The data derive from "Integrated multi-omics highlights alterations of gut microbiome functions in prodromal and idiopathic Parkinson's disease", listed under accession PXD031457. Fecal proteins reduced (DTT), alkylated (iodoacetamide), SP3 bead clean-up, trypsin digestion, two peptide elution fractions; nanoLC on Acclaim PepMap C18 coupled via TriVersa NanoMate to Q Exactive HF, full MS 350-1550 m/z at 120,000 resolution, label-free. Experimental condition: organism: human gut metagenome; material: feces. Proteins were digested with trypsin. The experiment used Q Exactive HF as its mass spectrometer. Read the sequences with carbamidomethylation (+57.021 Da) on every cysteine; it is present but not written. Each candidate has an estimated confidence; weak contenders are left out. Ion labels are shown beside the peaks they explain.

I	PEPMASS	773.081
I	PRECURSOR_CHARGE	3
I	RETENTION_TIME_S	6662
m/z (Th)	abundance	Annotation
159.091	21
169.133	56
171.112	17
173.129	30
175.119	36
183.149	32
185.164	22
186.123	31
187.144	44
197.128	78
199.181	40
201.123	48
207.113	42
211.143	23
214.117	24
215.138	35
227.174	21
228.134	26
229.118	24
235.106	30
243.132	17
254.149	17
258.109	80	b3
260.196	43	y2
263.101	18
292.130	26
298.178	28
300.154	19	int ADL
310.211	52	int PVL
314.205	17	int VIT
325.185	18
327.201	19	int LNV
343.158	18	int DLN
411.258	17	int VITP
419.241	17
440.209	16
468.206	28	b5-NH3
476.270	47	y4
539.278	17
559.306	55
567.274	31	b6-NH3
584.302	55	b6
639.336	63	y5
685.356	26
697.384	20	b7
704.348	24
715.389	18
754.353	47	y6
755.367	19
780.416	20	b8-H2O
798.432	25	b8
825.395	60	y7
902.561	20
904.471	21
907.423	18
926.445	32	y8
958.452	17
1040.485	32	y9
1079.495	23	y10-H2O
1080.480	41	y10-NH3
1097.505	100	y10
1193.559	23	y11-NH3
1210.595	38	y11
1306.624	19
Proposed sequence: AADLNVITPVLIGNTADYSEIK, 99%
Modified residues: none
Formula: C103H169N25O35
Theoretical neutral mass: 2316.2213 Da
Matched intensity: 47%
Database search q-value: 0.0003
Neutral mass: 2316.221 Da